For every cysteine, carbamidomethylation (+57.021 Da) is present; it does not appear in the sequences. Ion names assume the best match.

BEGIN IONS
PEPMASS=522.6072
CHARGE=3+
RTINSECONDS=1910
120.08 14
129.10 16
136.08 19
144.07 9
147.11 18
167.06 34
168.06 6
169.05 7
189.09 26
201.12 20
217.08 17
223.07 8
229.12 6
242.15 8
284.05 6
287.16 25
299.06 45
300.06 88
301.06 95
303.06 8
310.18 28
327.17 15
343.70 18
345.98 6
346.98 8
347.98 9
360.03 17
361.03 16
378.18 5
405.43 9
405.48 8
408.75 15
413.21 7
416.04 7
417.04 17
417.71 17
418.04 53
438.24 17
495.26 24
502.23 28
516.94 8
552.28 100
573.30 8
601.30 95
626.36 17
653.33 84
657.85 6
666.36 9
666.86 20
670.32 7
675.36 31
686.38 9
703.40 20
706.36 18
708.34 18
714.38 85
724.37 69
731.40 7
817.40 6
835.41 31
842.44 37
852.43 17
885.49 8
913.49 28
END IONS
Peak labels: 129.10 [y(1)-H2O], 136.08 [imm(Y)], 144.07 [b(1)], 147.11 [y(1)], 310.18 [y(2)], 327.17 [y(7)++], 417.71 [y(9)-H2O++], 438.24 [y(4)], 495.26 [y(5)], 516.94 [precursor-NH3+++], 552.28 [y(6)], 653.33 [y(7)], 706.36 [y(8)-H2O], 724.37 [y(8)], 852.43 [y(9)]
ID: [+42.0106]-TETKVIQATGGGAYK - 90%
Modifications: acetylation on the N-terminus | Chemical formula: C68H112N18O24 | Error: -6.3 ppm | Intensity explained: 30% | Bond coverage: 9 of 14 | Source protein: 4'-phosphopantetheine phosphatase (PANK4, Q9NVE7) | Precursor neutral mass: 1564.800 Da

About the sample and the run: The sample under study is from Homo sapiens. Peptide fragmentation: HCD.